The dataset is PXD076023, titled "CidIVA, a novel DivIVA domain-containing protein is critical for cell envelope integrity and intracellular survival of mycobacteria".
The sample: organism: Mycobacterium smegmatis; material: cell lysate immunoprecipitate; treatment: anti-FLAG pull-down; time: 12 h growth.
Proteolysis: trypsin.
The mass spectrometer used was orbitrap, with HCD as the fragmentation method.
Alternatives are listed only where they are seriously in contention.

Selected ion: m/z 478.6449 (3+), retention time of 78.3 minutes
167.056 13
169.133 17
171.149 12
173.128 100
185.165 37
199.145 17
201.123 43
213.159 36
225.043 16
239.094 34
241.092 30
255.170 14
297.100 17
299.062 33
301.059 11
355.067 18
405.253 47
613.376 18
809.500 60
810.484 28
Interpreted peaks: 613.376 y5, 809.500 y7 +PV, 405.253 y7 2+, 201.123 b2 +SL, 173.128 a2, 171.149 internal-VV-CO, 185.165 internal-IV-CO, 199.145 internal-VV, 213.159 internal-IV
Call: SLIVVLPVNVRPK [90%]
Mods: none
Elemental formula: C67H120N18O16
Calculated mass: 1432.9130 Da
Error: -0.1 ppm
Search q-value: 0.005